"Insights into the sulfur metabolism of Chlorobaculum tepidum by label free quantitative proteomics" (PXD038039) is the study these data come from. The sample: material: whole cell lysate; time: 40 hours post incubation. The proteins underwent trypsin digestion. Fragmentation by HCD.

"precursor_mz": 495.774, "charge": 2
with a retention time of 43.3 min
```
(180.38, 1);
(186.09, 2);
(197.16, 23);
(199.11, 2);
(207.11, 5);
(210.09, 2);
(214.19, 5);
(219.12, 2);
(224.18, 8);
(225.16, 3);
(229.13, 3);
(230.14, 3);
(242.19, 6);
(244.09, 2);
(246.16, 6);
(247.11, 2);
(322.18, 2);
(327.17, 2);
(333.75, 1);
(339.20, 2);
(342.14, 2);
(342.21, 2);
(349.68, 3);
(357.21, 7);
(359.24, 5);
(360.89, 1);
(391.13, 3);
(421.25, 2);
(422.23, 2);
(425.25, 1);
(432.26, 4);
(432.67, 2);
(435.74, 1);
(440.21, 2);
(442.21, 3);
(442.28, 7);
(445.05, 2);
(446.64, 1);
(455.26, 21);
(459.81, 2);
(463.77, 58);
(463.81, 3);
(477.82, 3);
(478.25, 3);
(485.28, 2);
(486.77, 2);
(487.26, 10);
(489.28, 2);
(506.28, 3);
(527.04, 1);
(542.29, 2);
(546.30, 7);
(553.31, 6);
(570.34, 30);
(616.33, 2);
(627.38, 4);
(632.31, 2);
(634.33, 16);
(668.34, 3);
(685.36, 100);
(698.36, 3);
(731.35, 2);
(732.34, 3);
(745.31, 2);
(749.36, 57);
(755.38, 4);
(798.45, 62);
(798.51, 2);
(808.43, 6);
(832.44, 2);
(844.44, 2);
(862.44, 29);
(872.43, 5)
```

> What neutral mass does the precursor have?
Taking the proton mass 1.00728 off the m/z and then multiplying by 2 gives 989.533 Da.

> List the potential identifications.
KIDQM[Oxidation]IAR [high, 99%]

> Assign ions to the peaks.
a2 214.19
b2-H2O 224.18
b2-NH3 225.16
y2-NH3 229.13
b2 242.19
y2 246.16
b3-H2O 339.20
y3-NH3 342.21
b3 357.21
y3 359.24
int DQM[Oxidation] 391.13
y4-CH4SO 442.28
precursor-CH4SO^2 463.77
precursor-H2O^2 486.77
precursor-NH3^2 487.26
y4 506.28
y5-CH4SO 570.34
b5 632.31
y5 634.33
y6-CH4SO 685.36
y6-H2O 731.35
y6-NH3 732.34
y6 749.36
y7-CH4SO 798.45
y7-H2O 844.44
y7 862.44

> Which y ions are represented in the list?
y2, y3, y4, y5, y6 and y7.

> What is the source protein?
Uncharacterized protein (CT2147, Q8KAK9), residues 277 to 284.

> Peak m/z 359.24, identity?
The signal at m/z 359.24 corresponds to y3, namely the last 3 residues (IAR), charge 1+.